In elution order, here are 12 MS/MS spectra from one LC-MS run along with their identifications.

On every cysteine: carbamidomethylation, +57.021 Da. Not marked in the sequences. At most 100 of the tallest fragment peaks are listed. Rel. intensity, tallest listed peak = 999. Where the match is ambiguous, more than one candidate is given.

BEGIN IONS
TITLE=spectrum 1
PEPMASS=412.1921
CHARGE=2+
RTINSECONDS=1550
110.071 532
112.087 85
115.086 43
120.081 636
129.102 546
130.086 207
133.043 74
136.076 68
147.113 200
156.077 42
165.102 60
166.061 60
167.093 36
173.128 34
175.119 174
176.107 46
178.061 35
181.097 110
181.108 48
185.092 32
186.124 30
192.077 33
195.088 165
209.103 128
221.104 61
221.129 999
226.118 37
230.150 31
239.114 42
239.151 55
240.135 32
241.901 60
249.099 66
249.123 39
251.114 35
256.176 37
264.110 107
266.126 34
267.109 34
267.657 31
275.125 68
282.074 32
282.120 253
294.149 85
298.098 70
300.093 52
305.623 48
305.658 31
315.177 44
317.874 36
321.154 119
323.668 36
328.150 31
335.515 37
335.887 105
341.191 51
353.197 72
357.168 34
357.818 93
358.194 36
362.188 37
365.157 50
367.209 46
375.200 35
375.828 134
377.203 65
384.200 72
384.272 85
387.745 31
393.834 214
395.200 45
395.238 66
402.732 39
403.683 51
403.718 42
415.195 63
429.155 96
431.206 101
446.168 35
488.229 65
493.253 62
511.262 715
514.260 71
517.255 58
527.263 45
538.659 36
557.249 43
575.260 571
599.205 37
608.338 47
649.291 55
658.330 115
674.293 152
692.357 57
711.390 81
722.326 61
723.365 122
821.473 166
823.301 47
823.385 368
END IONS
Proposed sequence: TFSGHM[Oxidation]K (high, 99%)
Elemental formula: C35H54N10O11S; Measured neutral mass: 822.370 Da
Ions assigned:
| m/z | ion |
|---|---|
| 110.071 | Imm-H |
| 120.081 | Imm-F |
| 129.102 | y1-H2O+ |
| 130.086 | y1-NH3+ |
| 147.113 | y1+ |
| 221.129 | a2+ |
| 230.150 | y2-CH4SO+ |
| 249.123 | b2+ |
| 264.110 | int(SGH-H2O) |
| 282.120 | int(SGH) |
| 294.149 | y2+ |
| 367.209 | y3-CH4SO+ |
| 403.683 | prec-NH3++ |
| 429.155 | int(SGHM[Oxidation]) |
| 431.206 | y3+ |
| 488.229 | y4+ |
| 511.262 | y5-CH4SO+ |
| 557.249 | y5-H2O+ |
| 575.260 | y5+ |
| 658.330 | y6-CH4SO+ |
| 722.326 | y6+ |

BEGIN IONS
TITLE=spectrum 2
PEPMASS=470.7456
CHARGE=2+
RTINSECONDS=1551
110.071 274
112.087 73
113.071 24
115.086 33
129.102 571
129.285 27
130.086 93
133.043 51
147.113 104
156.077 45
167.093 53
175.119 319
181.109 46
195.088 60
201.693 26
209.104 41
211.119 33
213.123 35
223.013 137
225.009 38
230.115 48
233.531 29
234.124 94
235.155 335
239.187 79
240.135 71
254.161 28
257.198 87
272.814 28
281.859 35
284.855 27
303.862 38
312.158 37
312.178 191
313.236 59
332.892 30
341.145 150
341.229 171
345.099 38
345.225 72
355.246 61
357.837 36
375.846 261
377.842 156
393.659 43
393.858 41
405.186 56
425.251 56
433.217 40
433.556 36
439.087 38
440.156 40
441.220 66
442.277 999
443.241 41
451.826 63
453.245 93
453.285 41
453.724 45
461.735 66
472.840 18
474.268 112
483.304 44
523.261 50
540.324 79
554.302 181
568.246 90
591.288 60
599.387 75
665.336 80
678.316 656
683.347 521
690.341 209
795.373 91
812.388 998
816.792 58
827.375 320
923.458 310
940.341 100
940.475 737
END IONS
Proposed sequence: KEELEHR (high, 99%)
Elemental formula: C39H65N13O14; Measured neutral mass: 939.477 Da
Ions assigned:
| m/z | ion |
|---|---|
| 110.071 | Imm-H |
| 112.087 | Imm-R-NH3 |
| 175.119 | y1+ |
| 240.135 | b2-H2O+ |
| 312.178 | y2+ |
| 441.220 | y3+ |
| 554.302 | y4+ |
| 665.336 | y5-H2O+ |
| 683.347 | y5+ |
| 812.388 | y6+ |

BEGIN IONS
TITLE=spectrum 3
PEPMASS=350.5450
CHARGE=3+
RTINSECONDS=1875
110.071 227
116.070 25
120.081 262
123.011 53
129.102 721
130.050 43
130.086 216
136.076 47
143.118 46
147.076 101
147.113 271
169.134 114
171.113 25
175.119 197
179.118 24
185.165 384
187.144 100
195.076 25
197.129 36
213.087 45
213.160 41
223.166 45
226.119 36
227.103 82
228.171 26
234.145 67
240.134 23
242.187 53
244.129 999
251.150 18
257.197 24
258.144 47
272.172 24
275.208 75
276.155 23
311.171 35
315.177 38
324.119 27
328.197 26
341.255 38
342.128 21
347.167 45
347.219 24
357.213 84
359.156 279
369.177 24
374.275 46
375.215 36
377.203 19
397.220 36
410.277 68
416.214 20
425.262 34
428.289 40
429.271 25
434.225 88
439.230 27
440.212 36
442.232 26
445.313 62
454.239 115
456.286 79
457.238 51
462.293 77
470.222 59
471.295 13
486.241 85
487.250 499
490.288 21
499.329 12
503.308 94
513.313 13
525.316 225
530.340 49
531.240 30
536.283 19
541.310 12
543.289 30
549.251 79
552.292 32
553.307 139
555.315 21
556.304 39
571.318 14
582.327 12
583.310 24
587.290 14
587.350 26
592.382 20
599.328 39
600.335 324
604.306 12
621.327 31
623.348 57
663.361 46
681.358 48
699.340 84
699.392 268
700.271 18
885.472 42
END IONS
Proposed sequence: KAQEFAVKK as its M+1 isotope (fairly high, 90%)
Elemental formula: C48H81N13O13; Measured neutral mass: 1048.613 Da (M+1 peak)
Ions assigned:
| m/z | ion |
|---|---|
| 120.081 | Imm-F |
| 129.102 | y1-H2O+ |
| 130.086 | y1-NH3+ |
| 147.113 | y1+ |
| 257.197 | y2-H2O+ |
| 275.208 | y2+ |
| 311.171 | b3-NH3+ |
| 328.197 | b3+ |
| 374.275 | y3+ |
| 428.289 | y4-NH3+ |
| 439.230 | b4-H2O+ |
| 440.212 | b4-NH3+ |
| 445.313 | y4+ |
| 457.238 | b4+ |
| 592.382 | y5+ |
| 604.306 | b5+ |
| 885.472 | b8-NH3+ |

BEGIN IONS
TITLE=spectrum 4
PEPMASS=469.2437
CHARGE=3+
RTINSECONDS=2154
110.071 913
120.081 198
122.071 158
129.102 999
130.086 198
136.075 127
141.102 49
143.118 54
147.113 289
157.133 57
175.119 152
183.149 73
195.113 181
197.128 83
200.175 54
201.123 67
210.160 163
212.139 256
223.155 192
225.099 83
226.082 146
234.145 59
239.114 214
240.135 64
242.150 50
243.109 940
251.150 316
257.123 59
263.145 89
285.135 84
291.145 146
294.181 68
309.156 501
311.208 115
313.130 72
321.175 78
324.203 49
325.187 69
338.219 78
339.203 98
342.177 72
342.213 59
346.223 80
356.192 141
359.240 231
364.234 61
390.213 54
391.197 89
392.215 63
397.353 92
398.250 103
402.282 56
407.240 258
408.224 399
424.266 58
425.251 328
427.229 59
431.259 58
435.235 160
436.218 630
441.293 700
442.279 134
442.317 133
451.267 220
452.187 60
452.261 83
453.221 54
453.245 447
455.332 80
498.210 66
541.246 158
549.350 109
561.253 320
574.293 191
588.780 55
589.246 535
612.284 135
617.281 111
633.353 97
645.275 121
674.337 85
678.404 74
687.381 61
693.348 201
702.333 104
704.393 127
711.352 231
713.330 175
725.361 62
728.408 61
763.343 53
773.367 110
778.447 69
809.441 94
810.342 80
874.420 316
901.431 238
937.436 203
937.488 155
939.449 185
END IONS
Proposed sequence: HQEGHLAAGIASSK (fairly high, 95%)
Elemental formula: C59H96N20O20; Measured neutral mass: 1404.709 Da
Ions assigned:
| m/z | ion |
|---|---|
| 110.071 | Imm-H |
| 129.102 | y1-H2O+ |
| 130.086 | y1-NH3+ |
| 147.113 | y1+ |
| 234.145 | y2+ |
| 321.175 | y3+ |
| 392.215 | y4+ |
| 452.187 | b4+ |
| 561.253 | a5+ |
| 589.246 | b5+ |
| 633.353 | y7+ |
| 674.337 | a6+ |
| 702.333 | b6+ |
| 704.393 | y8+ |
| 773.367 | b7+ |
| 901.431 | b9+ |

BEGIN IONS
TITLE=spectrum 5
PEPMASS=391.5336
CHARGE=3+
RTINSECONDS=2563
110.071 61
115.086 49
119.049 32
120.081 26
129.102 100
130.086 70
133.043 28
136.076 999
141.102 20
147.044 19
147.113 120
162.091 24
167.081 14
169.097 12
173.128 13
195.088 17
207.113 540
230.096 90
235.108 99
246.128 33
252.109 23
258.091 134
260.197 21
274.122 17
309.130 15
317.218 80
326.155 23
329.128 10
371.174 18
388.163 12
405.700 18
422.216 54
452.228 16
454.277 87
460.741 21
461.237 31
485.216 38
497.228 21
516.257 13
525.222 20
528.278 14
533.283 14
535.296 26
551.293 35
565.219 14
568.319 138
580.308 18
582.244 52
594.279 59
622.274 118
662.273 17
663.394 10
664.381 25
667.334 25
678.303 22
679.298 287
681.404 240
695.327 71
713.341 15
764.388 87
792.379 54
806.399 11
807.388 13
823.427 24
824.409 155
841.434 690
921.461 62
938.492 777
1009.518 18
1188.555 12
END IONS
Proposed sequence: YAPCINHGLK (high, 99%)
Elemental formula: C52H81N15O14S; Measured neutral mass: 1171.579 Da
Ions assigned:
| m/z | ion |
|---|---|
| 110.071 | Imm-H |
| 129.102 | y1-H2O+ |
| 130.086 | y1-NH3+ |
| 133.043 | Imm-C(cam) |
| 136.076 | Imm-Y |
| 141.102 | int(AP-CO) |
| 147.113 | y1+ |
| 169.097 | int(AP) |
| 195.088 | int(HG) |
| 207.113 | a2+ |
| 230.096 | int(PC-CO) |
| 235.108 | b2+ |
| 246.128 | int(CI-CO) |
| 252.109 | int(NH) |
| 258.091 | int(PC) |
| 260.197 | y2+ |
| 274.122 | int(CI) |
| 309.130 | int(NHG) |
| 317.218 | y3+ |
| 329.128 | int(APC) |
| 371.174 | int(PCI) |
| 388.163 | int(CIN) |
| 422.216 | int(INHG) |
| 454.277 | y4+ |
| 461.237 | y8-NH3++ |
| 485.216 | int(PCIN) |
| 525.222 | int(CINH) |
| 551.293 | y5-NH3+ |
| 568.319 | y5+ |
| 622.274 | int(PCINH) |
| 664.381 | y6-NH3+ |
| 679.298 | int(PCINHG) |
| 681.404 | y6+ |
| 824.409 | y7-NH3+ |
| 841.434 | y7+ |
| 921.461 | y8-NH3+ |
| 938.492 | y8+ |
| 1009.518 | y9+ |

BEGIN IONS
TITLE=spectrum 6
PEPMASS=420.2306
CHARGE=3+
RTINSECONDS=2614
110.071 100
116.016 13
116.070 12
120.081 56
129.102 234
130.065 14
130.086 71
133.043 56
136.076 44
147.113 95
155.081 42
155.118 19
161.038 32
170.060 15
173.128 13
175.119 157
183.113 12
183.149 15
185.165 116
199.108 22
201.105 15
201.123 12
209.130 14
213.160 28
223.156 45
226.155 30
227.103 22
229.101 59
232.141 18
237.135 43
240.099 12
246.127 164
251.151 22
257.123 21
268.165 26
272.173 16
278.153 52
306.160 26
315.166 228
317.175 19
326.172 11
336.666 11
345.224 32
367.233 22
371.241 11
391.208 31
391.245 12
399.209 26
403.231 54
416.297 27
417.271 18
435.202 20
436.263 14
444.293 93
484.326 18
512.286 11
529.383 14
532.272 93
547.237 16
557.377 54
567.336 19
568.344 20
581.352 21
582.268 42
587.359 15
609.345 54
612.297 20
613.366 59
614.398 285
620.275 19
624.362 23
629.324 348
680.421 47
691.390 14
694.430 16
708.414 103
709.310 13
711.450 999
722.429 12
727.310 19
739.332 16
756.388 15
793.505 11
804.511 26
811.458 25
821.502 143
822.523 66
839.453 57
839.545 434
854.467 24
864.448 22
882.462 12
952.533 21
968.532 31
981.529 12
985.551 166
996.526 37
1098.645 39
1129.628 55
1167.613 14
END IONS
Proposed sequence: CINQRPIVMK (fairly high, 90%)
Elemental formula: C53H95N17O14S2; Measured neutral mass: 1257.670 Da
Ions assigned:
| m/z | ion |
|---|---|
| 129.102 | y1-H2O+ |
| 130.086 | y1-NH3+ |
| 133.043 | a1+ |
| 147.113 | y1+ |
| 246.127 | a2+ |
| 278.153 | y2+ |
| 336.666 | b5++ |
| 436.263 | y7++ |
| 587.359 | y5+ |
| 854.467 | a7+ |
| 864.448 | b7-H2O+ |
| 882.462 | b7+ |
| 968.532 | y8-NH3+ |
| 981.529 | b8+ |
| 1098.645 | y9+ |

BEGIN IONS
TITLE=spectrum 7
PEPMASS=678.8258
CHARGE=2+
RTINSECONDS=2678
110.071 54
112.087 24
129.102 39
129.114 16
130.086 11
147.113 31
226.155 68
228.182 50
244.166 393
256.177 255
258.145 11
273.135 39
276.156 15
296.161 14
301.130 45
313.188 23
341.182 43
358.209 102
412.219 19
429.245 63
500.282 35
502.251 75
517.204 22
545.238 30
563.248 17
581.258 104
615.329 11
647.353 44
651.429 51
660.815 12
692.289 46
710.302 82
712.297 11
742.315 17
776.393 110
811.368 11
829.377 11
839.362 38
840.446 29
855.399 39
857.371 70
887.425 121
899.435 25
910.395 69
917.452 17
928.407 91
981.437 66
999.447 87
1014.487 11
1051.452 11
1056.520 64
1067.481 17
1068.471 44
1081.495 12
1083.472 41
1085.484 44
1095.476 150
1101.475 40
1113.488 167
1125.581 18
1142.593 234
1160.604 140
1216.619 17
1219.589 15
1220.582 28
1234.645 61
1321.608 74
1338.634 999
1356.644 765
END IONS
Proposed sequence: HYSEPQLPEEK (fairly high, 90%)
Elemental formula: C60H89N15O21; Measured neutral mass: 1355.637 Da
Ions assigned:
| m/z | ion |
|---|---|
| 110.071 | Imm-H |
| 129.102 | y1-H2O+ |
| 130.086 | y1-NH3+ |
| 147.113 | y1+ |
| 258.145 | y2-H2O+ |
| 273.135 | a2+ |
| 276.156 | y2+ |
| 301.130 | b2+ |
| 502.251 | y4+ |
| 517.204 | b4+ |
| 615.329 | y5+ |
| 742.315 | b6+ |
| 840.446 | y7+ |
| 855.399 | b7+ |
| 1056.520 | y9+ |
| 1081.495 | b9+ |
| 1219.589 | y10+ |
| 1356.644 | prec+ |

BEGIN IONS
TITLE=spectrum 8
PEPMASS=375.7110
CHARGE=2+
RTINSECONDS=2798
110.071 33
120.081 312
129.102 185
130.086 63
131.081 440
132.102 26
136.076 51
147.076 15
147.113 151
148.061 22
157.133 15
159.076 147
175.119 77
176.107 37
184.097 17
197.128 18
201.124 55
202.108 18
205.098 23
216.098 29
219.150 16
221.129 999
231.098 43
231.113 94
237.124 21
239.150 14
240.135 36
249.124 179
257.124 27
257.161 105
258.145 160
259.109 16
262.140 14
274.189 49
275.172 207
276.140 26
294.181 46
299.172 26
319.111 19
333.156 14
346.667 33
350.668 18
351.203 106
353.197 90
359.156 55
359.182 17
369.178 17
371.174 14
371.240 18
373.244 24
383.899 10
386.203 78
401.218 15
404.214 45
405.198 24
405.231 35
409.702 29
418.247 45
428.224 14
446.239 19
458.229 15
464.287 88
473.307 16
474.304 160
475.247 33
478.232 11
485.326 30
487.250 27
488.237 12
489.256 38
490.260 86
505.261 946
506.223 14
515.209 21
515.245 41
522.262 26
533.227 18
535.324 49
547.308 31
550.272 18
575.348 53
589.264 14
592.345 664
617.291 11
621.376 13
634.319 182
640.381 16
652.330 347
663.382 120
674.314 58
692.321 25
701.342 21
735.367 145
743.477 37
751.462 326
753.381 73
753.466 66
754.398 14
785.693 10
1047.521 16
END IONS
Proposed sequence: SAGALGFK (high, 99%)
Elemental formula: C34H55N9O10; Measured neutral mass: 749.407 Da
Ions assigned:
| m/z | ion |
|---|---|
| 120.081 | Imm-F |
| 129.102 | y1-H2O+ |
| 130.086 | y1-NH3+ |
| 131.081 | a2+ |
| 147.113 | y1+ |
| 159.076 | b2+ |
| 216.098 | b3+ |
| 294.181 | y2+ |
| 299.172 | int(GALG) |
| 351.203 | y3+ |
| 464.287 | y4+ |
| 535.324 | y5+ |
| 592.345 | y6+ |
| 663.382 | y7+ |

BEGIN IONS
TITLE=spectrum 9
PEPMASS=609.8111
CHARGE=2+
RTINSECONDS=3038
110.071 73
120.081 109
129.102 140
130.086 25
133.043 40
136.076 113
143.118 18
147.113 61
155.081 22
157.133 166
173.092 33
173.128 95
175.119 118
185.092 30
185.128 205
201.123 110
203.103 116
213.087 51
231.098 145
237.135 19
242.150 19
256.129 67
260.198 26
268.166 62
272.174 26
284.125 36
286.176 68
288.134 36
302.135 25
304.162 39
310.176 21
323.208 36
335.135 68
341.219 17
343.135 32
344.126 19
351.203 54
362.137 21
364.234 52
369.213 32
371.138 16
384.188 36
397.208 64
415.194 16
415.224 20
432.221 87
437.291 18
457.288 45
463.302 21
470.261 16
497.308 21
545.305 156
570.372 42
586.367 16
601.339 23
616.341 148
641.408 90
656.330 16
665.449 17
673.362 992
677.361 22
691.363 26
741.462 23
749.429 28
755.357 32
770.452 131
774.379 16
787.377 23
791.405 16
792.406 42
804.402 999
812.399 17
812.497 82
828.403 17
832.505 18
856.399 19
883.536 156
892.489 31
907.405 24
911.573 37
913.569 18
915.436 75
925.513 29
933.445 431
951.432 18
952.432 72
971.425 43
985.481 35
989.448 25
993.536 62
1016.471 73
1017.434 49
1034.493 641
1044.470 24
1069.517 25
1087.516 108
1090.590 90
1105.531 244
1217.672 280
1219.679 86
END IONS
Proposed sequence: LATEMGALQER (high, 99%)
Elemental formula: C50H87N15O18S; Measured neutral mass: 1217.608 Da
Ions assigned:
| m/z | ion |
|---|---|
| 155.081 | int(AT-H2O) |
| 157.133 | a2+ |
| 173.092 | int(AT) |
| 175.119 | y1+ |
| 185.128 | b2+ |
| 203.103 | int(TE-CO) |
| 213.087 | int(TE-H2O) |
| 231.098 | int(TE) |
| 242.150 | int(LQ) |
| 268.166 | b3-H2O+ |
| 284.125 | int(ATE-H2O) |
| 286.176 | b3+ |
| 302.135 | int(ATE) |
| 304.162 | y2+ |
| 344.126 | int(TEM-H2O) |
| 362.137 | int(TEM) |
| 397.208 | b4-H2O+ |
| 415.194 | y3-NH3+ |
| 432.221 | y3+ |
| 545.305 | y4+ |
| 616.341 | y5+ |
| 656.330 | y6-NH3+ |
| 673.362 | y6+ |
| 787.377 | y7-NH3+ |
| 804.402 | y7+ |
| 915.436 | y8-H2O+ |
| 933.445 | y8+ |
| 1034.493 | y9+ |
| 1087.516 | y10-H2O+ |
| 1105.531 | y10+ |

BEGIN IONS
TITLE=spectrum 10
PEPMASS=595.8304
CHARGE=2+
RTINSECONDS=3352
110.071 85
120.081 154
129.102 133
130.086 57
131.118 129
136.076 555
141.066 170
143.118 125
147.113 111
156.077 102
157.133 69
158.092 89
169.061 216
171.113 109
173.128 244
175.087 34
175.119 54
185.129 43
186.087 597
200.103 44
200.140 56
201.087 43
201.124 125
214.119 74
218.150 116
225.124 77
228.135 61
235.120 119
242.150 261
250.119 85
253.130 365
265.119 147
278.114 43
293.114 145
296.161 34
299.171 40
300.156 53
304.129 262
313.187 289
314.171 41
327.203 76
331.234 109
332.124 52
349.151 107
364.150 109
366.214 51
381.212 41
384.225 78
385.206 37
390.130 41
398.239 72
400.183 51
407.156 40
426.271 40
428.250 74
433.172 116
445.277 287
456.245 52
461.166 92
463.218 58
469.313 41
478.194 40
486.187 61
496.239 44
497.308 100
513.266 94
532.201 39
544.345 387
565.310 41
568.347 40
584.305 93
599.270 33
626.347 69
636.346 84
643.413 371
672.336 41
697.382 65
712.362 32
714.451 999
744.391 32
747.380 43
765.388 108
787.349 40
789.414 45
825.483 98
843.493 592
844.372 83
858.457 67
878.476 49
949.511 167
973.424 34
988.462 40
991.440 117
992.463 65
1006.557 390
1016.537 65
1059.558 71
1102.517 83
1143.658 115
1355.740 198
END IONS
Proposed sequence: IQAIEAAQLPH (high, 99%)
Elemental formula: C53H87N15O16; Measured neutral mass: 1189.646 Da
Ions assigned:
| m/z | ion |
|---|---|
| 110.071 | Imm-H |
| 156.077 | y1+ |
| 225.124 | b2-NH3+ |
| 235.120 | y2-H2O+ |
| 242.150 | b2+ |
| 253.130 | y2+ |
| 296.161 | b3-NH3+ |
| 313.187 | b3+ |
| 366.214 | y3+ |
| 426.271 | b4+ |
| 565.310 | y5+ |
| 626.347 | b6+ |
| 636.346 | y6+ |
| 697.382 | b7+ |
| 747.380 | y7-H2O+ |
| 765.388 | y7+ |
| 878.476 | y8+ |
| 949.511 | y9+ |
| 1059.558 | y10-H2O+ |

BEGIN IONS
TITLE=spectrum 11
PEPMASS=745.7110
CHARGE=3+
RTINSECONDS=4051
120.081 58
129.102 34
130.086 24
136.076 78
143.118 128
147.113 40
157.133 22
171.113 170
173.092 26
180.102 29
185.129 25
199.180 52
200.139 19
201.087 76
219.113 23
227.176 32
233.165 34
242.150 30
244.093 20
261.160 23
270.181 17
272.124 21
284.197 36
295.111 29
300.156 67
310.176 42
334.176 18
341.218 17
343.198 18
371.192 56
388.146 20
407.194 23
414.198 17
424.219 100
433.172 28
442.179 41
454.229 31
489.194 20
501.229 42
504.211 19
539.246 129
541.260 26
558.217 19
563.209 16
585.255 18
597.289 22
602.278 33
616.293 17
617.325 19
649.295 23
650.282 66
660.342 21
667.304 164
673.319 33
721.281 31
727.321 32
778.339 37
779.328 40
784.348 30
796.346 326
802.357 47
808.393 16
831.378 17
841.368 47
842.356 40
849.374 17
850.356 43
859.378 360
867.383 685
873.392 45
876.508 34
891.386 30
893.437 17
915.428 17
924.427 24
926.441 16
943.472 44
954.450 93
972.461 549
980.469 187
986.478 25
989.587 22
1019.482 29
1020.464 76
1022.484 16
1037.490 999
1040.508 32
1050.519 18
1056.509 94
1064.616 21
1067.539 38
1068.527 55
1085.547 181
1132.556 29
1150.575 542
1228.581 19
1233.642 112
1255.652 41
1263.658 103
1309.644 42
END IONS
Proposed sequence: VAEATSGENLLIGIAEQDNYK (high, 99%)
Elemental formula: C96H155N25O36; Measured neutral mass: 2234.111 Da
Ions assigned:
| m/z | ion |
|---|---|
| 129.102 | y1-H2O+ |
| 130.086 | y1-NH3+ |
| 136.076 | Imm-Y |
| 143.118 | a2+ |
| 147.113 | y1+ |
| 157.133 | int(IA-CO) |
| 171.113 | b2+ |
| 173.092 | int(AT) |
| 185.129 | int(IA) |
| 199.180 | int(LL-CO) |
| 201.087 | int(AE) |
| 227.176 | int(LL) |
| 242.150 | int(GIA) |
| 244.093 | int(EN) |
| 272.124 | int(AEA) |
| 284.197 | int(LIG) |
| 300.156 | b3+ |
| 310.176 | y2+ |
| 341.218 | int(NLL) |
| 343.198 | a4+ |
| 371.192 | b4+ |
| 388.146 | int(SGEN) |
| 407.194 | y3-NH3+ |
| 414.198 | int(GENL) |
| 424.219 | y3+ |
| 454.229 | b5-H2O+ |
| 539.246 | y4+ |
| 541.260 | b6-H2O+ |
| 616.293 | b7+ |
| 649.295 | y5-H2O+ |
| 650.282 | y5-NH3+ |
| 667.304 | y5+ |
| 727.321 | b8-H2O+ |
| 778.339 | y6-H2O+ |
| 779.328 | y6-NH3+ |
| 796.346 | y6+ |
| 831.378 | a9+ |
| 841.368 | b9-H2O+ |
| 842.356 | b9-NH3+ |
| 849.374 | y7-H2O+ |
| 850.356 | y7-NH3+ |
| 859.378 | b9+ |
| 867.383 | y7+ |
| 954.450 | b10-H2O+ |
| 972.461 | b10+ |
| 980.469 | y8+ |
| 1019.482 | y9-H2O+ |
| 1020.464 | y9-NH3+ |
| 1037.490 | y9+ |
| 1067.539 | b11-H2O+ |
| 1068.527 | y20++ |
| 1085.547 | b11+ |
| 1132.556 | y10-H2O+ |
| 1150.575 | y10+ |
| 1255.652 | b13+ |
| 1263.658 | y11+ |

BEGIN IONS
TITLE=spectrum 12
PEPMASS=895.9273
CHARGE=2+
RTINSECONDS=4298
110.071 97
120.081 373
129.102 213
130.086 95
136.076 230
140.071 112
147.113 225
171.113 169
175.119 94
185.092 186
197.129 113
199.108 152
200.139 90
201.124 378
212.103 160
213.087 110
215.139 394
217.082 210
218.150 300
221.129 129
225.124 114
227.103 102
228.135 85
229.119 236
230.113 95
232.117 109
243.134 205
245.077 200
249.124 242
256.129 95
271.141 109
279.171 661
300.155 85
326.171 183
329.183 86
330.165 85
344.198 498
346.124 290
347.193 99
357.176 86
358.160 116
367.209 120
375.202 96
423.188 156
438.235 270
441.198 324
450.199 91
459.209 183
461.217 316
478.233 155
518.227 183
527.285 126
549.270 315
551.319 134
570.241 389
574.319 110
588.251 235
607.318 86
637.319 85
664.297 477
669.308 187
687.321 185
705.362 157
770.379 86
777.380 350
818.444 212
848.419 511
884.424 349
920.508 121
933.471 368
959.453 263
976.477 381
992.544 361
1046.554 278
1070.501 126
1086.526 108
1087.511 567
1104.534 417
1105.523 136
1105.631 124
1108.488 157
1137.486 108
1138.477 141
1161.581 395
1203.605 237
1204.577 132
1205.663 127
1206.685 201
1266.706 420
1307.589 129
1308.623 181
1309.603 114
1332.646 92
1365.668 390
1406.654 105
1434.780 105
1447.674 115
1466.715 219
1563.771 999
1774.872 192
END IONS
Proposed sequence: ELTDEVQQAIDAMEAK (high, 99%)
Elemental formula: C74H123N19O30S; Measured neutral mass: 1789.840 Da
Ions assigned:
| m/z | ion |
|---|---|
| 129.102 | y1-H2O+ |
| 130.086 | y1-NH3+ |
| 147.113 | y1+ |
| 200.139 | y2-H2O+ |
| 201.124 | y2-NH3+ |
| 215.139 | a2+ |
| 218.150 | y2+ |
| 225.124 | b2-H2O+ |
| 243.134 | b2+ |
| 300.155 | int(AID) |
| 326.171 | b3-H2O+ |
| 329.183 | y3-H2O+ |
| 330.165 | y3-NH3+ |
| 346.124 | int(TDE) |
| 347.193 | y3+ |
| 357.176 | int(EVQ) |
| 441.198 | b4-H2O+ |
| 459.209 | b4+ |
| 478.233 | y4+ |
| 549.270 | y5+ |
| 570.241 | b5-H2O+ |
| 588.251 | b5+ |
| 664.297 | y6+ |
| 669.308 | b6-H2O+ |
| 687.321 | b6+ |
| 777.380 | y7+ |
| 848.419 | y8+ |
| 959.453 | y9-NH3+ |
| 976.477 | y9+ |
| 1086.526 | y10-H2O+ |
| 1087.511 | y10-NH3+ |
| 1104.534 | y10+ |
| 1203.605 | y11+ |
| 1332.646 | y12+ |
| 1447.674 | y13+ |

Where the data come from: Sonication lysis, ultracentrifugation into soluble and membrane fractions, RapiGest, reduction/alkylation, Trypsin/LysC digestion, C18 stage tip; nanoLC C18 150 min gradient on Orbitrap Exploris 480, DDA top10 HCD. Protease used: trypsin. These spectra were measured on Orbitrap Exploris 480.